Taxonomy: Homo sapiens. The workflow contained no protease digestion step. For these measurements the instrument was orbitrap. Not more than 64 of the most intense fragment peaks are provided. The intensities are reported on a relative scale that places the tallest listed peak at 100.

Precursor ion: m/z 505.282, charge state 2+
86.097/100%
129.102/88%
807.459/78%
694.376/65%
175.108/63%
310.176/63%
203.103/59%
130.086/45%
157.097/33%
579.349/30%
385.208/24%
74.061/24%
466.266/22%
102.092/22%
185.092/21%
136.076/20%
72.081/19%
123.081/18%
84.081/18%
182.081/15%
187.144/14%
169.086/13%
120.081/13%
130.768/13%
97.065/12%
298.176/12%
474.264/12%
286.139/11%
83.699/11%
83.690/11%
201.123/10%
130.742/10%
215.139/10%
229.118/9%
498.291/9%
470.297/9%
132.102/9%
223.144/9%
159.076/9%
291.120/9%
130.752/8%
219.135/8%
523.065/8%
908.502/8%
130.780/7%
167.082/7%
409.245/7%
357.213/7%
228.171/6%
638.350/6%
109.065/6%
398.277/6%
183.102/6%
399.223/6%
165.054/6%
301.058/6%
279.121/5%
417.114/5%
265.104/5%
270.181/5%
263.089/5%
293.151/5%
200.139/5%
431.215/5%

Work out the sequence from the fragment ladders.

The precursor is at m/z 505.282, its charge is 2+, and its neutral mass is 1008.549 Da.

The y series is read from the C-terminus and starts from water plus a proton (19.018):
y1 182.081: +163.063 = Y
y2 310.176: +128.095 = K
y3 409.245: +99.069 = V
y4 466.266: +57.021 = G
y5 579.349: +113.083 = L/I
y6 694.376: +115.027 = D
y7 807.459: +113.083 = L/I
y8 908.502: +101.043 = T
Whole peptide (MH+) minus the last y ion: 101.05 = T

Starting from a proton (1.007), the b series reads from the N-terminus:
b2 203.103: +202.096 = a gap consistent with A + M, or C + V, or T + T
b4 431.215: +228.112 = a gap consistent with D + L/I, or E + V, or M + P

Assigned peptide TTIDIGVKY, theoretical mass 1008.549 Da. The ladders do not distinguish L from I.

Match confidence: very strong, 99%
Fragment annotation:
- imm L/I, 86.10
- int(GV-CO), 129.10
- y7, 807.46
- y6, 694.38
- a2, 175.11
- y2, 310.18
- b2, 203.10
- int(GV), 157.10
- y5, 579.35
- int(DIGV), 385.21
- a1, 74.06
- y4, 466.27
- b2-H2O, 185.09
- imm Y, 136.08
- imm V, 72.08
- imm K-NH3, 84.08
- y1, 182.08
- int(TI-CO), 187.14
- b3-H2O, 298.18
- int(DIG), 286.14
- int(ID-CO), 201.12
- int(TI), 215.14
- int(ID), 229.12
- y8, 908.50
- y3, 409.25
- int(VK), 228.17
- int(IGVK), 398.28
- int(IDIG), 399.22
- int(IGV), 270.18
- y2-NH3, 293.15
- b4, 431.22